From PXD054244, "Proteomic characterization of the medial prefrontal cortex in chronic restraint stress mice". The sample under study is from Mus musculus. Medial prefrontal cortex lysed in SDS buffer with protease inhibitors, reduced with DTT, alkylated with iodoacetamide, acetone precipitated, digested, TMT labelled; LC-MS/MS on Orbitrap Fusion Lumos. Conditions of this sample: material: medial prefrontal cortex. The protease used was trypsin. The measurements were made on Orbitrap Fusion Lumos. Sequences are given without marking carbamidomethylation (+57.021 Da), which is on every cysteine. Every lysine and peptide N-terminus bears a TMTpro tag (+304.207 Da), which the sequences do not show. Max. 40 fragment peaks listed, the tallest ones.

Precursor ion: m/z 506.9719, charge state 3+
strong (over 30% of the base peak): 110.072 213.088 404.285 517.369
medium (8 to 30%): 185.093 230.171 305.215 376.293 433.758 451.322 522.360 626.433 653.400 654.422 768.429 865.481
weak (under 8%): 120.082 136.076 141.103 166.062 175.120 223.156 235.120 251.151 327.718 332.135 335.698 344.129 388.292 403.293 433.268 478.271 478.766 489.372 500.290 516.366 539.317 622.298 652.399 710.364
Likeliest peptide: VLHPDMAK
Assignment confidence: 99%
Modifications: only the fixed ones | Molecular formula: C56[13C]14H117N13[15N]4O17S | Matched intensity: 82% | Source protein: Protein piccolo (Pclo, Q9QYX7)
Annotation:
110.072	immonium H
185.093	int PD-CO
213.088	int PD
223.156	int LH-CO
235.120	int HP
251.151	int LH
305.215	whole tag
327.718	b3++
344.129	int PDM
376.293	a1
404.285	b1
433.758	b5++
451.322	y1
489.372	a2
517.369	b2
522.360	y2
626.433	a3
653.400	y3
768.429	y4
865.481	y5